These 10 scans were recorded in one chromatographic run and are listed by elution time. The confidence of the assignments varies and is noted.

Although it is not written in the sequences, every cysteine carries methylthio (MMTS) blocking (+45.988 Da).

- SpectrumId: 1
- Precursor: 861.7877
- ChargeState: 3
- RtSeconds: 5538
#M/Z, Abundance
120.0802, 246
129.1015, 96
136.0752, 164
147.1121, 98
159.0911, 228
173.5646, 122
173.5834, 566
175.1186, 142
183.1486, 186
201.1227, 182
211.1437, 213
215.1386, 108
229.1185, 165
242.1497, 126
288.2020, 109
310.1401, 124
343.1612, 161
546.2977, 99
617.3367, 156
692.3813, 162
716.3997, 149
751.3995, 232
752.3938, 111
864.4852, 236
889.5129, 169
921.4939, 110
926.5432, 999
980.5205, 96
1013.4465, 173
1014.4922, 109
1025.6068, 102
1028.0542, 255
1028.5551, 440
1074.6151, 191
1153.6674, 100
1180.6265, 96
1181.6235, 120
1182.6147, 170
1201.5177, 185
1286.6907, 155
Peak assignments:
175.1186	y1 +R
288.2020	y2 +I
1181.6235	y10
1028.0542	y19^2
229.1185	b2 +DL
343.1612	b3 +N
201.1227	a2
159.0911	immonium W
1028.5551	y19^2+i
ID: DLNWPGLAVDLAHHLQVSDDVIR (confidence 90%)
Probable co-eluting peptide: TSIEDQDELSSLLQVPLVAGTVNR, 3+, precursor 862.12. Ions: y5 546.2977, y6 617.3367, y9 926.5432, y10 1025.6068, y11 1153.6674

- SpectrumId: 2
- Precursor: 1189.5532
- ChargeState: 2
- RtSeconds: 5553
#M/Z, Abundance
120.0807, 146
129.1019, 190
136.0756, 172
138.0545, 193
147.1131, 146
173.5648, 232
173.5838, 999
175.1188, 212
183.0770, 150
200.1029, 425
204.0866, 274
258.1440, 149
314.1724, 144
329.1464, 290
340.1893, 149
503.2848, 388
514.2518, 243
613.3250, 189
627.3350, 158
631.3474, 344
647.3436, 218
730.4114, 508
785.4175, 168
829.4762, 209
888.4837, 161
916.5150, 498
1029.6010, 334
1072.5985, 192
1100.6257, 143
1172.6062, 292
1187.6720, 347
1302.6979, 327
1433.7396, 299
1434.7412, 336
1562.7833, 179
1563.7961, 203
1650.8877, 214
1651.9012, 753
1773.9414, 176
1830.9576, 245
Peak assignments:
147.1131	y1 +K
503.2848	y4 +NLE
631.3474	y5 +Q
730.4114	y6 +V
829.4762	y7 +V
916.5150	y8 +S
1029.6010	y9 +L
1100.6257	y10 +A
1187.6720	y11 +S
1302.6979	y12 +D
1433.7396	y13 +M
1562.7833	y14 +E
200.1029	b2 +AQ
329.1464	b3 +E
129.1019	y1-H2O
258.1440	y2-H2O
613.3250	y5-H2O
183.0770	b2-NH3
340.1893	internal-PLE
1434.7412	y13+i
1563.7961	y14+i
ID: AQEACGPLEMDSALSVVQNLEK (confidence 99%)

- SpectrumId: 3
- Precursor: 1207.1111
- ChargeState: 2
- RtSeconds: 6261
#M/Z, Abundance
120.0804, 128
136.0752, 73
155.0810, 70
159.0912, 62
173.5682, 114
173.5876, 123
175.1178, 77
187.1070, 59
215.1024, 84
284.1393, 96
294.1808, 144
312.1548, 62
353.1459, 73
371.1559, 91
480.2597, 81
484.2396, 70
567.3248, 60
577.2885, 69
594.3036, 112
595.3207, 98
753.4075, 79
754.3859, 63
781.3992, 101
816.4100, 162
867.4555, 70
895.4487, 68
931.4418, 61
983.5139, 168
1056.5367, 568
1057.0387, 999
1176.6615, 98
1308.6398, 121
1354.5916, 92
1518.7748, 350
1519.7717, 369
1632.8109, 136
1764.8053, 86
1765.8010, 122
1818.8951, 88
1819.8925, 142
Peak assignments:
175.1178	y1 +R
816.4100	y6
931.4418	y7 +D
1308.6398	y10 +TYL
1518.7748	y12 +PI
1632.8109	y13 +N
1818.8951	y14 +W
1056.5367	y17^2 +PPV
155.0810	b2 +GP
595.3207	b6
781.3992	b7 +W
895.4487	b8 +N
284.1393	b3-H2O
567.3248	a6
753.4075	a7
867.4555	a8
294.1808	internal-PPV
480.2597	internal-PPVW
594.3036	internal-PPVWN
120.0804	immonium F
136.0752	immonium Y
159.0912	immonium W
1057.0387	y17^2+i
1519.7717	y12+i
1819.8925	y14+i
ID: GPFPPVWNPITYLDNNNLWR (confidence 90%)

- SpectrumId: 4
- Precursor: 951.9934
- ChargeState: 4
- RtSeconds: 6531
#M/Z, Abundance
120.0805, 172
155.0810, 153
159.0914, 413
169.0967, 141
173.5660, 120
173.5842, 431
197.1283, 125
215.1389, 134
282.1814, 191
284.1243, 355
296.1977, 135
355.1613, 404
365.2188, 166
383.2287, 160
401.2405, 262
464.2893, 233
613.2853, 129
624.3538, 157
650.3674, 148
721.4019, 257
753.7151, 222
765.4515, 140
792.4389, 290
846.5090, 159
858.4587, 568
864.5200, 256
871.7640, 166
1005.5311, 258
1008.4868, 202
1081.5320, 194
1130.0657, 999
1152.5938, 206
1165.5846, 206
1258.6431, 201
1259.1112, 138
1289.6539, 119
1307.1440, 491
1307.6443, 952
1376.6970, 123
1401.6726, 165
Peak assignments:
858.4587	y8
1005.5311	y9 +F
1152.5938	y10 +F
1289.6539	y11 +H
1376.6970	y12 +S
1081.5320	y19^2
1130.0657	y20^2 +P
753.7151	y20^3
1165.5846	y21^2 +A
1307.1440	y24^2 +PGE
871.7640	y24^3
401.2405	b4
765.4515	b8
864.5200	b9 +V
169.0967	b2-H2O
282.1814	b3-H2O
383.2287	b4-H2O
846.5090	b9-H2O
155.0810	internal-PG
197.1283	internal-PV
215.1389	internal-LT
284.1243	internal-PGE
296.1977	internal-PVV
355.1613	internal-APGE
365.2188	internal-PAPV
464.2893	internal-PAPVV
613.2853	internal-PSEGLE
624.3538	internal-PVVWAA
650.3674	internal-PAPVVW
120.0805	immonium F
159.0914	immonium W
1307.6443	y24^2+i
ID: VSLTPAPVVWAAPGEAPPELLCLASHFFPSEGLEVK (confidence 90%)

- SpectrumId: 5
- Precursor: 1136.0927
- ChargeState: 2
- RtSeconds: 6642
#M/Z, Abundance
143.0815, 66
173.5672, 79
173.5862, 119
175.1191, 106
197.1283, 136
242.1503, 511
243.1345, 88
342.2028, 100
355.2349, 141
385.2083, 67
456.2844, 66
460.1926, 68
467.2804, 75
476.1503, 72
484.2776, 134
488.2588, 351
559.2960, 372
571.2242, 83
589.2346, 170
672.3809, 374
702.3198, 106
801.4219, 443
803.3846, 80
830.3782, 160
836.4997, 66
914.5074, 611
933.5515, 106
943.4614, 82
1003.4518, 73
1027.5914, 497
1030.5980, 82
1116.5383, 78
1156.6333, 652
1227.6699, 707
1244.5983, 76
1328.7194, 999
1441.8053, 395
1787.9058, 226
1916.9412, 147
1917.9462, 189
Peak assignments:
175.1191	y1 +R
914.5074	y7
1027.5914	y8 +I
1156.6333	y9 +E
1244.5983	b11
342.2028	internal-VEI
ID: DLCKPNSLVVEIPPFRNQR (confidence 60%)

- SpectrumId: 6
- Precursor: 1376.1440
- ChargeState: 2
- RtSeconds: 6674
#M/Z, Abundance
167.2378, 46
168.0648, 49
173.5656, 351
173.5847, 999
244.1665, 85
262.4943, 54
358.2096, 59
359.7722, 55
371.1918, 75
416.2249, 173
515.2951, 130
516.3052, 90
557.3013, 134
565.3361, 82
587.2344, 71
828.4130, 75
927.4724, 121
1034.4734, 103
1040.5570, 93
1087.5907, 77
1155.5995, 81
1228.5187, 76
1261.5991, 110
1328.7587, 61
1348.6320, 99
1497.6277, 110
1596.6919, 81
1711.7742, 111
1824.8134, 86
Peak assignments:
244.1665	y2 +PK
358.2096	y3 +N
557.3013	y5 +AQ
1034.4734	y9
1261.5991	y11 +QV
1348.6320	y12 +S
1497.6277	y13 +C
1596.6919	y14 +V
1824.8134	y16 +LD
828.4130	b7
927.4724	b8 +V
1040.5570	b9 +L
1155.5995	b10 +D
ID: IKDVENEVLDVCSQVCQSLAQNPK (confidence 90%)

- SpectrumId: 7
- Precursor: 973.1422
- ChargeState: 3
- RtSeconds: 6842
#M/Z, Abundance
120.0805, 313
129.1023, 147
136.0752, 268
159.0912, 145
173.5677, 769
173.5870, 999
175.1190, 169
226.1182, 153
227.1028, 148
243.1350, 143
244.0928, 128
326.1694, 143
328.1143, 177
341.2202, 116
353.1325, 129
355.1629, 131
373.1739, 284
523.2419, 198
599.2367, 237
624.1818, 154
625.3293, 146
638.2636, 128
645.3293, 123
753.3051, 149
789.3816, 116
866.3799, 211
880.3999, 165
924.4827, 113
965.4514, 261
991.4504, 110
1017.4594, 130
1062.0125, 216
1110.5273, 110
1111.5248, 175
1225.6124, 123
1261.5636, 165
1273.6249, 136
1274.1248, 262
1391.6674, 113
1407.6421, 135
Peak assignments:
175.1190	y1 +R
1017.4594	y7
1261.5636	y9 +LM
1110.5273	y18^2
373.1739	b3 +DKE
226.1182	b2-H2O
227.1028	b2-NH3
355.1629	b3-H2O
326.1694	internal-PEV
341.2202	internal-LVQ
120.0805	immonium F
159.0912	immonium W
ID: DKEPEVVFIGDSLVQLMHQCEIWR (confidence 60%)

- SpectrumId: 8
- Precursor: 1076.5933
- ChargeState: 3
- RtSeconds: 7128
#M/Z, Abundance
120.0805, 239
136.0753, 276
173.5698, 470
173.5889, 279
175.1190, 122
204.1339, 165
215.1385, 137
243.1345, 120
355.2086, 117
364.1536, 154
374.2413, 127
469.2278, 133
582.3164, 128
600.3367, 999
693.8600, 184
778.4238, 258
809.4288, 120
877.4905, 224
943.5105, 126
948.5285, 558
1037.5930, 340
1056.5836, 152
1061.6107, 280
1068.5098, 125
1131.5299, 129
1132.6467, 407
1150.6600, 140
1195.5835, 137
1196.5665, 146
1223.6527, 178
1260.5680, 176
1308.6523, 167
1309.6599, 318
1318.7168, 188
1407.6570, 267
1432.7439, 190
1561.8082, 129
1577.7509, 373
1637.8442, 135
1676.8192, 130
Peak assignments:
204.1339	y2 +GK
374.2413	y4 +GI
600.3367	y6 +PE
943.5105	y9 +ETI
1056.5836	y10 +L
469.2278	b4
582.3164	b5 +I
1223.6527	b12-H2O
136.0753	immonium Y
ID: LPEEISGLTSLTYLVISQNLLETIPEGIGK (confidence 60%)
Probable co-eluting peptide: EANFEENWAIAVNYLAAAR, 2+, precursor 1076.53. Ions: y1 175.1190, y7 778.4238, y8 877.4905, y9 948.5285, y10 1061.6107, y11 1132.6467, y14 1561.8082

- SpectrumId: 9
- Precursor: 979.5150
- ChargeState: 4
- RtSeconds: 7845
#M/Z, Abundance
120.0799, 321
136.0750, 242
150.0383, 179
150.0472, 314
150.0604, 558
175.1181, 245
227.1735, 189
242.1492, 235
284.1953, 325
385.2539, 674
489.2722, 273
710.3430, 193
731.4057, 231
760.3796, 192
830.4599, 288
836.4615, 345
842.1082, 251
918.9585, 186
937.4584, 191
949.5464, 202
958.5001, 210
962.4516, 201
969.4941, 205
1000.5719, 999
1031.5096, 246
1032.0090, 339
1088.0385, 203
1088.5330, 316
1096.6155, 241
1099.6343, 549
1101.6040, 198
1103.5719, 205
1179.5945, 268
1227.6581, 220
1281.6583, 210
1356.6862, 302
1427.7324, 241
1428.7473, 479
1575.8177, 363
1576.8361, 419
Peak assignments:
175.1181	y1 +R
385.2539	y3 +PL
836.4615	y7
949.5464	y8 +L
1096.6155	y9 +F
1227.6581	y10 +M
1356.6862	y11 +E
1427.7324	y12 +A
969.4941	b8
1031.5096	b18^2
1088.0385	b19^2 +L
1179.5945	b10-H2O
120.0799	immonium F
1032.0090	b18^2+i
1088.5330	b19^2+i
ID: NLHNMVFIIDPVHETTAELISIAEMFLSNHIPLR (confidence 90%)

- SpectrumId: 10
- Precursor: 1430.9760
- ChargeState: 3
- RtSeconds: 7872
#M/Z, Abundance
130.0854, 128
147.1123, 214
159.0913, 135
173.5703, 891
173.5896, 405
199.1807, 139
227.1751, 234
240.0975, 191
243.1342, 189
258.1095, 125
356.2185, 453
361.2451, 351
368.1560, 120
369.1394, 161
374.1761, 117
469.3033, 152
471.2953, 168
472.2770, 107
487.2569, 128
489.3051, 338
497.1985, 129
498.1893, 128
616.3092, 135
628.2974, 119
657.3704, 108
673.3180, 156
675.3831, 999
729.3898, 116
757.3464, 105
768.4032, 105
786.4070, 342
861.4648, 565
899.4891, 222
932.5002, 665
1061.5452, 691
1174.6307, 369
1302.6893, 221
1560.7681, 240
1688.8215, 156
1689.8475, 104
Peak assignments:
147.1123	y1 +K
361.2451	y3 +TL
489.3051	y4 +Q
675.3831	y5 +W
861.4648	y6 +W
932.5002	y7 +A
1061.5452	y8 +E
1174.6307	y9 +L
1302.6893	y10 +Q
1560.7681	y12 +EE
1688.8215	y13 +Q
227.1751	b2 +LL
356.2185	b3 +E
469.3033	b4 +I
729.3898	b6 +ME
786.4070	b7 +G
899.4891	b8 +L
130.0854	y1-NH3
471.2953	y4-H2O
472.2770	y4-NH3
657.3704	y5-H2O
768.4032	b7-H2O
199.1807	a2
240.0975	internal-EQ-H2O
243.1342	internal-LE
258.1095	internal-EQ
374.1761	internal-EIM
487.2569	internal-LEIM
159.0913	immonium W
ID: LLEIMEGLCDSSDFECNQLLEQQEEQLEAWWQTLK (confidence 99%)

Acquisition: This sample is of Mus musculus origin. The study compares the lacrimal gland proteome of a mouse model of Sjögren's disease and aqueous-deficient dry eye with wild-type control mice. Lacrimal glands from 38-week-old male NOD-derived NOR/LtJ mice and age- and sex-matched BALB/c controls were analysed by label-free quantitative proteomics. Experimental condition: material: lacrimal gland; strain: NOR/LtJ (NOD-derived); health: Sjögren's disease model (dry eye); time: 38 weeks of age; extract: urea lysate, S-Trap tryptic digest. Protein cleavage by trypsin. Recorded with HCD fragmentation (instrument: Orbitrap Fusion ETD).